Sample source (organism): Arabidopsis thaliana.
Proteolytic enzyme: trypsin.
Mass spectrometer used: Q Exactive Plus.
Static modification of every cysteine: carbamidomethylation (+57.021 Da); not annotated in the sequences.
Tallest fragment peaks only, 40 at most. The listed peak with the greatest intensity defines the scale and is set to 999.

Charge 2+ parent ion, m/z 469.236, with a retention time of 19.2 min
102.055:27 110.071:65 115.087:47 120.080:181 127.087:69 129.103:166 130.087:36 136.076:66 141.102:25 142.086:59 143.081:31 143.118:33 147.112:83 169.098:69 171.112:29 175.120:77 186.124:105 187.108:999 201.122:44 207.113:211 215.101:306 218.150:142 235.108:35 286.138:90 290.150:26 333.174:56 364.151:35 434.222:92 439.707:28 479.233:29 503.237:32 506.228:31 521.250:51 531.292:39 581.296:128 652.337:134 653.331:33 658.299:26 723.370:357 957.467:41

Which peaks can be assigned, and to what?
147.11 -> y1 | 218.15 -> y2 | 333.17 -> y3 | 434.22 -> y4 | 581.30 -> y5 | 652.34 -> y6 | 723.37 -> y7 | 215.10 -> b2 | 286.14 -> b3 | 129.10 -> y1-H2O | 130.09 -> y1-NH3 | 201.12 -> y2-NH3 | 187.11 -> a2 | 115.09 -> int(AA-CO) | 143.08 -> int(AA) | 143.12 -> int(VA-CO) | 171.11 -> int(VA) | 290.15 -> int(AAF) | 364.15 -> int(FTN[+0.9840]) | 120.08 -> immonium F

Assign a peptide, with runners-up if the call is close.
DVAAFTN[+0.9840]AK, probability 0.99

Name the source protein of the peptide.
17.4 kDa class I heat shock protein (HSP17.4A, P19036), residues 42 to 50; number of other genes with the same peptide: 3.